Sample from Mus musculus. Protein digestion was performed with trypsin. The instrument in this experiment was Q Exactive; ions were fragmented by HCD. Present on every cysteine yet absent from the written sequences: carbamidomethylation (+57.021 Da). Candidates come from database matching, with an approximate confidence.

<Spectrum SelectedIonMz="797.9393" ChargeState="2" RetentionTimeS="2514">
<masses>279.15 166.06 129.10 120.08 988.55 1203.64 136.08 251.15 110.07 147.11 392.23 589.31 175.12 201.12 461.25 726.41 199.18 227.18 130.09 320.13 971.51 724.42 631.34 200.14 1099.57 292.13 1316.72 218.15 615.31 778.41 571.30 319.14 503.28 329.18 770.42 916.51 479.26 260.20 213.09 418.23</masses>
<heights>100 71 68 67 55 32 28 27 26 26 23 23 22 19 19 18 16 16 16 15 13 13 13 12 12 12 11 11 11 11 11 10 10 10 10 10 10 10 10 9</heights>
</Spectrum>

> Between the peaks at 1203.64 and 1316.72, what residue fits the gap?
Gap 113.08: leucine or isoleucine (L/I), residue mass 113.08.

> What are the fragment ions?
m/z 110.07: Imm-H
m/z 120.08: Imm-F
m/z 129.10: y1-18
m/z 130.09: y1-17
m/z 147.11: y1
m/z 166.06: b1
m/z 199.18: int(LL-28)
m/z 201.12: int(LS)
m/z 227.18: int(LL)
m/z 251.15: a2
m/z 260.20: y2
m/z 279.15: b2
m/z 329.18: int(LSQ)
m/z 392.23: b3
m/z 461.25: b4-18
m/z 479.26: b4
m/z 503.28: y4
m/z 589.31: b5-18
m/z 615.31: int(PLFQE)
m/z 631.34: y5
m/z 778.41: y6
m/z 971.51: y8-17
m/z 988.55: y8
m/z 1099.57: y9-17
m/z 1203.64: y10
m/z 1316.72: y11

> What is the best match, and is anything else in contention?
  (fo)-HLLSQPLFQENLK, 90%

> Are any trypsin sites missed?
Zero missed sites.

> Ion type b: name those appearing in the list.
b1, b2, b3 and b4.

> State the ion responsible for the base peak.
For m/z 279.15, the assignment is b2: the first 2 residues (HL), charge 1+.